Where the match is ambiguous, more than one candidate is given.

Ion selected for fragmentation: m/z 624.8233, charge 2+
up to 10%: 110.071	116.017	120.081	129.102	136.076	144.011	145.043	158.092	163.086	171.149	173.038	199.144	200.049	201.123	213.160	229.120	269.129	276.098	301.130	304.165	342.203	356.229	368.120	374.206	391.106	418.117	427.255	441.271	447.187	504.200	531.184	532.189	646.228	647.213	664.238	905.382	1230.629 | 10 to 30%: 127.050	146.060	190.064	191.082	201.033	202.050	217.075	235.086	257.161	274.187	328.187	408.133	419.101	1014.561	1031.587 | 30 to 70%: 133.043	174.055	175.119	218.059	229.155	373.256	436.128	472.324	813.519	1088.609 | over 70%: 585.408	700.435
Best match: C(cam)GW(diox)LDLVVVR
Posterior probability: 90%
PTMs: carbamidomethylation on C1 and dioxidation on W3 | Mass error: -1.0 ppm | Share of listed intensity explained: 69% | Backbone bonds with an ion: 9 of 9 | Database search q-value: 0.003 | Precursor neutral mass: 1247.632 Da
Marked peaks: 133.04 -> a1, 158.09 -> y1-NH3, 171.15 -> int. VV-CO, 175.12 -> y1, 190.06 -> a2, 199.14 -> int. VV, 200.05 -> b2-H2O, 201.12 -> int. LD-CO, 213.16 -> int. LV, 218.06 -> b2, 229.12 -> int. LD, 257.16 -> y2-NH3, 274.19 -> y2, 276.10 -> int. GW(diox), 328.19 -> int. DLV, 342.20 -> int. LDL, 356.23 -> y3-NH3, 373.26 -> y3, 408.13 -> a3, 418.12 -> b3-H2O, 427.26 -> int. DLVV, 436.13 -> b3, 441.27 -> int. LDLV, 447.19 -> int. W(diox)LD, 472.32 -> y4, 585.41 -> y5, 646.23 -> b5-H2O, 664.24 -> b5, 700.44 -> y6, 813.52 -> y7, 1014.56 -> y8-NH3, 1031.59 -> y8, 1088.61 -> y9

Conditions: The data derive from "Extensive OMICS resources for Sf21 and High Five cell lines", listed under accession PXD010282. The study's record names Spodoptera frugiperda and Trichoplusia ni. Sample details: strain: Sf21; material: cells; extract: tryptic peptides, high pH reversed-phase prefractionated; method: MaxQuant Andromeda peak list, HCD FTMS. Digestion of the proteins employed trypsin. Note that fragments of known charge are reported as if singly charged.